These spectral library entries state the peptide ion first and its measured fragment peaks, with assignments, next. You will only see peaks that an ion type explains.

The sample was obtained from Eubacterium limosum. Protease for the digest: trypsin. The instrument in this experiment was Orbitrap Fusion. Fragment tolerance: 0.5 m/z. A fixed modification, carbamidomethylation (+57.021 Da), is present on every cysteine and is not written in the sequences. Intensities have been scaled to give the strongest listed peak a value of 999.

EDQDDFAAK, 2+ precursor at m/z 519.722
200.18 49 y2-H2O
218.23 176 y2
227.18 64 b2-H2O
289.24 213 y3
355.17 138 b3-H2O
397.86 74 y7²⁺
436.32 162 y4
437.32 44 y4+i
470.19 113 b4-H2O
510.90 999 precursor-H2O²⁺
551.31 104 y5
552.34 48 y5+i
666.44 217 y6
667.35 103 y6+i
794.41 52 y7
803.37 190 b7-H2O
874.36 121 b8-H2O
Confidence: 99%

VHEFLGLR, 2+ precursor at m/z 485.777
209.17 47 a2
220.15 152 b2-NH3
237.18 494 b2
345.26 81 y3
348.27 21 b3-H2O
366.14 205 b3
367.20 36 b3+i
436.40 888 y7²⁺
441.38 20 y4-NH3
458.34 101 y4
476.91 326 precursor-H2O²⁺
513.33 35 b4
605.39 278 y5
606.42 68 y5+i
626.37 57 b5
627.49 30 b5+i
716.51 32 y6-H2O
734.46 999 y6
735.44 411 y6+i
796.50 26 b7
Confidence: 99%

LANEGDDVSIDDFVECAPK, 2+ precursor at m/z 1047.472
475.32 92 y4
604.38 141 y5
605.21 57 y5+i
703.50 61 y6
715.35 92 b7
797.32 285 b8-NH3
798.28 178 b8-NH3+i
814.47 98 b8
850.49 130 y7
898.71 66 y16²⁺
955.73 212 y17²⁺
965.49 145 y8
991.00 57 y18²⁺
1014.55 102 b10
1080.50 333 y9
1081.48 282 y9+i
1129.55 60 b11
1193.66 263 y10
1194.74 115 y10+i
1244.62 113 b12
1245.66 94 b12+i
1280.64 999 y11
1281.70 755 y11+i
1379.84 199 y12
1380.66 133 y12+i
1490.75 51 b14
1494.76 68 y13
1666.78 125 y15
1667.80 94 y15+i
Confidence: 99%

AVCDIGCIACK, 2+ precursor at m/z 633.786
307.18 153 y2
331.20 74 b3
378.22 168 y3
446.23 105 b4
491.38 73 y4
531.29 77 a5
541.32 86 b5-H2O
548.93 999 y9²⁺
559.32 285 b5
560.30 61 b5+i
598.17 327 y10²⁺
616.34 121 b6
617.20 33 b6+i
651.34 90 y5
708.36 626 y6
709.36 222 y6+i
776.39 58 b7
821.45 126 y7
822.52 47 y7+i
889.42 148 b8
890.50 67 b8+i
936.50 197 y8
937.51 83 y8+i
960.47 160 b9
961.41 70 b9+i
1096.48 138 y9
1097.49 69 y9+i
1120.47 114 b10
1121.54 50 b10+i
Confidence: 99%

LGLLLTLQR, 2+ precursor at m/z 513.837
171.19 20 b2
175.09 112 y1
284.22 384 b3
303.20 205 y2
397.30 580 b4
398.32 104 b4+i
416.28 286 y3
417.25 44 y3+i
428.91 205 y7²⁺
499.26 24 y4-H2O
500.27 51 y4-NH3
504.81 499 precursor-H2O²⁺
517.37 23 y4
593.41 104 b6-H2O
594.35 28 b6-H2O+i
611.43 117 b6
630.46 999 y5
631.41 327 y5+i
706.53 79 b7-H2O
707.54 32 b7-H2O+i
724.51 97 b7
743.48 440 y6
744.51 166 y6+i
834.56 25 b8-H2O
835.59 28 b8-NH3
852.59 92 b8
853.73 43 b8+i
856.64 45 y7
913.58 54 y8
914.62 25 y8+i
Confidence: 99%

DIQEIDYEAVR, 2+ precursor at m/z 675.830
201.20 68 a2
229.11 48 b2
274.20 129 y2
345.27 147 y3
357.25 108 b3
468.39 29 b4-H2O
474.28 179 y4
475.28 44 y4+i
486.25 328 b4
487.18 60 b4+i
552.99 285 y9-H2O²⁺
562.02 999 y9²⁺
571.37 50 a5
581.36 35 b5-H2O
599.36 463 b5
600.30 100 b5+i
637.39 191 y5
638.48 42 y5+i
666.70 150 precursor-H2O²⁺
714.43 107 b6
715.43 32 b6+i
752.42 801 y6
753.44 229 y6+i
865.49 347 y7
866.50 131 y7+i
877.47 130 b7
878.43 46 b7+i
994.53 398 y8
995.53 172 y8+i
1006.53 137 b8
1007.51 52 b8+i
1077.53 207 b9
1078.50 74 b9+i
1122.65 119 y9
1123.57 30 y9+i
1176.58 282 b10
1177.60 106 b10+i
Confidence: 99%